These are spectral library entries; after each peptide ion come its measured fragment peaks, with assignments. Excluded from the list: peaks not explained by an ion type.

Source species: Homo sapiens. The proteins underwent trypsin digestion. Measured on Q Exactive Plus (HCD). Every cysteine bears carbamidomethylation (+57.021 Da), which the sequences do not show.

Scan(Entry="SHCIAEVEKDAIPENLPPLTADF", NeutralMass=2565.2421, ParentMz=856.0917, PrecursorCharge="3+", ms2=[(120.081, 252, "Imm-F"), (133.044, 177, "Imm-C(cam)"), (166.087, 191, "y1"), (225.098, 173, "b2"), (281.114, 280, "y2"), (308.200, 174, "int(LPP)"), (385.129, 162, "b3"), (454.231, 205, "int(IPEN)"), (595.309, 414, "int(PPLTAD)"), (620.787, 340, "b11++"), (663.333, 217, "y6"), (677.332, 220, "b12++"), (760.388, 999, "y7"), (797.364, 199, "b7"), (847.399, 328, "b15++"), (903.941, 187, "b16++"), (943.469, 267, "b17-H2O++"), (1213.607, 188, "y11"), (1240.572, 231, "b11"), (1353.662, 344, "b12")])
Posterior probability: 99%

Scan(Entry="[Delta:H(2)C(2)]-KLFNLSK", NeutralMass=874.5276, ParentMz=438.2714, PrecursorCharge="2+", ms2=[(120.081, 305, "Imm-F"), (127.123, 296, "a1"), (129.102, 659, "y1-H2O"), (130.086, 417, "y1-NH3"), (147.113, 800, "y1"), (155.118, 298, "b1"), (216.135, 194, "y2-H2O"), (228.135, 73, "int(NL)"), (234.146, 409, "y2"), (251.177, 88, "b2-NH3"), (262.119, 111, "int(FN)"), (268.204, 74, "b2"), (347.228, 127, "y3"), (375.201, 129, "int(LFN)"), (415.275, 64, "b3"), (429.267, 80, "prec-H2O++"), (429.757, 999, "prec-NH3++"), (461.272, 76, "y4"), (512.286, 416, "b4-NH3"), (529.315, 250, "b4"), (608.338, 442, "y5"), (614.401, 109, "a5"), (625.370, 179, "b5-NH3"), (642.397, 258, "b5"), (711.428, 97, "b6-H2O"), (712.409, 188, "b6-NH3"), (721.422, 333, "y6"), (729.426, 214, "b6")])
Posterior probability: 90%